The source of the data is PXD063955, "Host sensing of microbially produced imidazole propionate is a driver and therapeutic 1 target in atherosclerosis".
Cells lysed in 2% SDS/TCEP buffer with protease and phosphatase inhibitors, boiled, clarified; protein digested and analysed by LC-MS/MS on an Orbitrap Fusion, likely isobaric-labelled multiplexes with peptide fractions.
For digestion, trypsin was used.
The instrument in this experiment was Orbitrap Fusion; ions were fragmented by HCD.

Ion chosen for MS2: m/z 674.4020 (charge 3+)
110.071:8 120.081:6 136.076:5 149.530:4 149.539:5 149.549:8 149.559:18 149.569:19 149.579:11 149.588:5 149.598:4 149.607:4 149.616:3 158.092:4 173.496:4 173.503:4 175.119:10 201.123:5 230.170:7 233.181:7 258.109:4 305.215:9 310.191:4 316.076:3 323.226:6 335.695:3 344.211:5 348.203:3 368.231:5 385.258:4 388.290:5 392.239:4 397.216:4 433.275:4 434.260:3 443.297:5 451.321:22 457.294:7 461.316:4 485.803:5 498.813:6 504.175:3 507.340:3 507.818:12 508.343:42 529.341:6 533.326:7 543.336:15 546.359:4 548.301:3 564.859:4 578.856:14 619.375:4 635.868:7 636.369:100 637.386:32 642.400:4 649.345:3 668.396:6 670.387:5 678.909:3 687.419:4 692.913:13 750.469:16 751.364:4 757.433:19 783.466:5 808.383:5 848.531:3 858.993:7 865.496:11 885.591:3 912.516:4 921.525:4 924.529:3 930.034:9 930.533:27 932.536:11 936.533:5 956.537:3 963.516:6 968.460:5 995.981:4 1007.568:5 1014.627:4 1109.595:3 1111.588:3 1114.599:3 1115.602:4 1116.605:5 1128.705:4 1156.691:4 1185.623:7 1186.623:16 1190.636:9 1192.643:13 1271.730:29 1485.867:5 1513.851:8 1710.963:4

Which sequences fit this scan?
(tmtpro)-RPELLTAADLEGK(tmtpro)
How sure: very strong
Close rivals: none

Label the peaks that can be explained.
258.109 = internal AAD; 305.215 = whole tag; 310.191 = y3-H2O^2; 335.695 = b3-NH3^2; 344.211 = b3^2; 392.239 = b4-NH3^2; 451.321 = y1; 457.294 = b5^2; 461.316 = b1; 498.813 = b6-H2O^2; 507.818 = b6^2; 508.343 = y2; 543.336 = b7^2; 578.856 = b8^2; 619.375 = y3-H2O; 636.369 = b9^2; 637.386 = y3; 668.396 = p-H2O^3; 670.387 = b3-NH3; 687.419 = b3; 692.913 = b10^2; 750.469 = y4; 757.433 = b11^2; 783.466 = b4-NH3; 865.496 = y5; 936.533 = y6; 1007.568 = y7; 1014.627 = b6; 1271.730 = b9; 1485.867 = a11; 1513.851 = b11

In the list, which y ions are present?
y1, y2, y3, y4, y5, y6 and y7.

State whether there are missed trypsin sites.
The peptide contains none.